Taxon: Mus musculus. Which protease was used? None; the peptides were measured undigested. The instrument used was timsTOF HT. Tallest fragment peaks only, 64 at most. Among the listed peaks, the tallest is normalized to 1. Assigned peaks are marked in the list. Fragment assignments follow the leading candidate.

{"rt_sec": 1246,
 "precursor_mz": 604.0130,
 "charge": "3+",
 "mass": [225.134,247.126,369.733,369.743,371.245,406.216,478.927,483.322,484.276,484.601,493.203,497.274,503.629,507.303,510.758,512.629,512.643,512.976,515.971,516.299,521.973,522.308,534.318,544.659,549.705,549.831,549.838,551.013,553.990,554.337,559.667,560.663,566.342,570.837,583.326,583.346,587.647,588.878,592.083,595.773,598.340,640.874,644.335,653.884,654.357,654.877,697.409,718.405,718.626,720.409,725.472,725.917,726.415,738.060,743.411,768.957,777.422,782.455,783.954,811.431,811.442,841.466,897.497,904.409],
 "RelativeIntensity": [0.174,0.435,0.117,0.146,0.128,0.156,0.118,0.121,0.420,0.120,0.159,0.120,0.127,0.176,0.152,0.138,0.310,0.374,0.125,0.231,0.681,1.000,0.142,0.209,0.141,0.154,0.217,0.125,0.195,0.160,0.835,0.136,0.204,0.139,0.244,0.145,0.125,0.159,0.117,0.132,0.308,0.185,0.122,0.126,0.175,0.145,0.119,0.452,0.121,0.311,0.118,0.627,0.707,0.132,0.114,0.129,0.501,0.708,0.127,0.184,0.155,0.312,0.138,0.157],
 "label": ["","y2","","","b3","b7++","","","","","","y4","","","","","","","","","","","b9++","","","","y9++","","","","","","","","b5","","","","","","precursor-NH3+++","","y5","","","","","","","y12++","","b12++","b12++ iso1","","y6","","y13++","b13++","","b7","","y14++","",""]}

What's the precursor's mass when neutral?
1809.017 Da, obtained as 3 × (m/z − 1.00728).

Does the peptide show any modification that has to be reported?
No reportable modification.

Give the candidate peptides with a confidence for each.
KKNPDEVKKVFHILD (0.99)